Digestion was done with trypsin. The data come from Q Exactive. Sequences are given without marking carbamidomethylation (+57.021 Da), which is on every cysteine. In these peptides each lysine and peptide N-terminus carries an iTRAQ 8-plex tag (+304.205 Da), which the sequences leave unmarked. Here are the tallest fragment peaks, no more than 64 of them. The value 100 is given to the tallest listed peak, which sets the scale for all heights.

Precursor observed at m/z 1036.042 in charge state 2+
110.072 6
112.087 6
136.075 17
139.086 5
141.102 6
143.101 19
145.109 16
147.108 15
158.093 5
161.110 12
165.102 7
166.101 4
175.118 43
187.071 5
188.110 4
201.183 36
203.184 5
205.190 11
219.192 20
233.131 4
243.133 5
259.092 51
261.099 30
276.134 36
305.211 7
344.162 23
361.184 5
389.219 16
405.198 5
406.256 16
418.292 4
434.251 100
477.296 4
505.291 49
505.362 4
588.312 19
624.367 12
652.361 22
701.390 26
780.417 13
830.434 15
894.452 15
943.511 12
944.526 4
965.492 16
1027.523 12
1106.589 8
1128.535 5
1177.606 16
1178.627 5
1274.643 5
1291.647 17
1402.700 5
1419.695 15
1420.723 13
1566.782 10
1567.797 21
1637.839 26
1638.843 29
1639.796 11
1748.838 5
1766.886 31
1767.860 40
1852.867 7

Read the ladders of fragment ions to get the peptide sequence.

Precursor (2+) at m/z 1036.042: neutral mass 2070.069 Da.

With water plus a proton (19.018) as the starting point, the y ladder from the C-terminus reads:
y1 175.118: +156.100 = R
y? 361.184: +186.066 = a mass that would fit W, or A + D, or E + G
y? 588.312: +227.128 = a mass that would fit A + R, or L/I + N, or Q + V
y? 701.390: +113.078 = L/I
y? 830.434: +129.044 = E
y? 943.511: +113.077 = L/I
y? 1106.589: +163.078 = Y
y? 1566.782: +460.193 = residues not identified by this step
What is left from the last y ion to MH+: 504.29 = a mass that would fit A + E, after taking off the terminal +304.21

b fragments, read from the N-terminus, starting with one proton (1.007):
b1 434.251: +433.244 = E with the terminal +304.21
b2 505.291: +71.040 = A
b3 652.361: +147.070 = F
b4 780.417: +128.056 = Q
b5 894.452: +114.035 = N
b6 965.492: +71.040 = A

Combined: EAFQNAYLEL[gap 227.128][gap 186.066]R. These steps give only the mass of each gap. Each L may be isoleucine.

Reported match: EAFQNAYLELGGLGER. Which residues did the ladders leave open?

GGL accounts for the 227.128 gap (calc. 227.127).
GE accounts for the 186.066 gap (calc. 186.064).
Peptide mass: 2070.069 Da (calculated).

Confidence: confident
Assigned peaks: 112.09 is imm. R-NH3, 136.08 is imm. Y, 158.09 is y1-NH3+, 175.12 is y1+, 187.07 is int(GE), 243.13 is int(LE), 276.13 is int(FQ), 305.21 is intact tag, 344.16 is y3-NH3+, 361.18 is y3+, 406.26 is a1+, 434.25 is b1+, 477.30 is a2+, 505.29 is b2+, 588.31 is y6+, 624.37 is a3+, 652.36 is b3+, 701.39 is y7+, 780.42 is b4+, 830.43 is y8+, 894.45 is b5+, 943.51 is y9+, 965.49 is b6+, 1027.52 is precursor-NH3++, 1106.59 is y10+, 1177.61 is y11+, 1274.64 is y12-NH3+, 1291.65 is y12+, 1402.70 is y13-NH3+, 1419.70 is y13+, 1566.78 is y14+, 1637.84 is y15+, 1638.84 is y15+ iso1